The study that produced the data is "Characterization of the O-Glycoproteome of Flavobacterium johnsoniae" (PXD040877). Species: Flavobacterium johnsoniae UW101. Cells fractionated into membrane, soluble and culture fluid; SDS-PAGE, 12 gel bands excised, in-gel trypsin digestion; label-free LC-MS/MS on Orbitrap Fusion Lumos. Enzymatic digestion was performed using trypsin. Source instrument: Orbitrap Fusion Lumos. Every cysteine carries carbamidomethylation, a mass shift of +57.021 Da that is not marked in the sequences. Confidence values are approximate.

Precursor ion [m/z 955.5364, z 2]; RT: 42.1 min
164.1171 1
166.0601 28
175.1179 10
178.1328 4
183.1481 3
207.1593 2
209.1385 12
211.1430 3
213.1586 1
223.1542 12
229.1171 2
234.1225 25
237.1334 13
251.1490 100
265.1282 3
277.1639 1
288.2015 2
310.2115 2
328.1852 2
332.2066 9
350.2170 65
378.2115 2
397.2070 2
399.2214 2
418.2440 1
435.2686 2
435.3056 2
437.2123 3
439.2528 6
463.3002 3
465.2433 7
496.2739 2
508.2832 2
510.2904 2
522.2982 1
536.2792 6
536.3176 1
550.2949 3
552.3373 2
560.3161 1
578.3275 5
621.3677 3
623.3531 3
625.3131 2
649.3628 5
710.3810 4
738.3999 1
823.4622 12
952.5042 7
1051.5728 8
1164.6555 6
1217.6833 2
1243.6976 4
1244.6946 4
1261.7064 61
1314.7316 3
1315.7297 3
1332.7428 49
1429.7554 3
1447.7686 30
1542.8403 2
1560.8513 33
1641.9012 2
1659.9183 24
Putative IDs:
  IHVIDAPIVEISSTFIR (confident, 99%)
Modified residues: none | Elemental formula: C88H144N22O25 | Precursor mass error: -4.7 ppm | Intensity explained: 86% | From protein: Probable nicotinate-nucleotide adenylyltransferase (nadD, A5FLZ0) | Measured neutral mass: 1909.058 Da
Annotation:
175.1179 → y1 +R
288.2015 → y2 +I
435.2686 → y3 +F
536.3176 → y4 +T
623.3531 → y5 +S
710.3810 → y6 +S
823.4622 → y7 +I
952.5042 → y8 +E
1051.5728 → y9 +V
1164.6555 → y10 +I
1261.7064 → y11 +P
1332.7428 → y12 +A
1447.7686 → y13 +D
1560.8513 → y14 +I
1659.9183 → y15 +V
251.1490 → b2 +IH
350.2170 → b3 +V
463.3002 → b4 +I
578.3275 → b5 +D
649.3628 → b6 +A
738.3999 → b14 2+
418.2440 → y3-NH3
1243.6976 → y11-H2O
1314.7316 → y12-H2O
1315.7297 → y12-NH3
1429.7554 → y13-H2O
1542.8403 → y14-H2O
1641.9012 → y15-H2O
332.2066 → b3-H2O
560.3161 → b5-H2O
223.1542 → a2
435.3056 → a4
621.3677 → a6
183.1481 → internal PI-CO
209.1385 → internal HV-CO
211.1430 → internal PI
213.1586 → internal VI
229.1171 → internal ID
237.1334 → internal HV
310.2115 → internal PIV
328.1852 → internal VID
397.2070 → internal IDAP
399.2214 → internal VIDA
439.2528 → internal PIVE
465.2433 → internal HVID
552.3373 → internal PIVEI
1244.6946 → y11-H2O isotope